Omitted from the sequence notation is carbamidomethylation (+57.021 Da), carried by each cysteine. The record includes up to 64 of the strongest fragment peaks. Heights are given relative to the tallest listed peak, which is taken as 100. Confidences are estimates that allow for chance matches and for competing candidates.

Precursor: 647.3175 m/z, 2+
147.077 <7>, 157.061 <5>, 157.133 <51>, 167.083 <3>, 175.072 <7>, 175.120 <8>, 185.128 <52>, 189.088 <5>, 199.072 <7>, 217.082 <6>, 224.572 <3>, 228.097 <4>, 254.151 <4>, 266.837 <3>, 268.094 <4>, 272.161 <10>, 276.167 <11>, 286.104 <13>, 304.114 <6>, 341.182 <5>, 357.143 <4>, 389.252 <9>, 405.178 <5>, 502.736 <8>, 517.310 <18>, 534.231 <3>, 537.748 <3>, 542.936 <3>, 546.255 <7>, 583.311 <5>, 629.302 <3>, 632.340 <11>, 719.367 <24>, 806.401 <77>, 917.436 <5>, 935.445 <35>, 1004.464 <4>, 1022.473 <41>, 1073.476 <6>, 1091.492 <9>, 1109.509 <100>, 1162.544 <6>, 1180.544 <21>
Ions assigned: y1 175.120, y2 276.167, y3 389.252, y4 517.310, y5 632.340, y6 719.367, y7 806.401, y8 935.445, y9 1022.473, y10 1109.509, y11 1180.544, b2 185.128, b3 272.161, y8-H2O 917.436, y9-H2O 1004.464, y9-H2O++ 502.736, y10-H2O 1091.492, y10-H2O++ 546.255, y11-H2O 1162.544, b3-H2O 254.151, b4-H2O 341.182, a2 157.133, int SS-CO 147.077, int SS-H2O 157.061, int SS 175.072, int SE-CO 189.088, int SE-H2O 199.072, int SE 217.082, int SSE-H2O 286.104, int SSE 304.114
Plausible peptides: {"LASSESSDQLTR": 0.99}
Mods: none | Calculated mass: 1292.6208 Da | Observed mass: 1292.620 Da | Order not shown by the fragments: none

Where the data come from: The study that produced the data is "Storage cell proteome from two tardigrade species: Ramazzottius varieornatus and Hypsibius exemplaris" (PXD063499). Species in the dataset: Ramazzottius varieornatus and Hypsibius exemplaris. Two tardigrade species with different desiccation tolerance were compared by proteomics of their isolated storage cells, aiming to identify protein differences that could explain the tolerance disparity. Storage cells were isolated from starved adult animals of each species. Storage cells from 100 starved adults per replicate isolated in HBSS, filtered (35 µm), processed with iST kit (lysis, trypsin digestion); nanoLC C18 120 min gradient, Orbitrap Exploris 480 with FAIMS (CV -45/-60), DDA HCD. Proteolysis was carried out with trypsin. MS/MS on Orbitrap Exploris 480, fragmentation by HCD.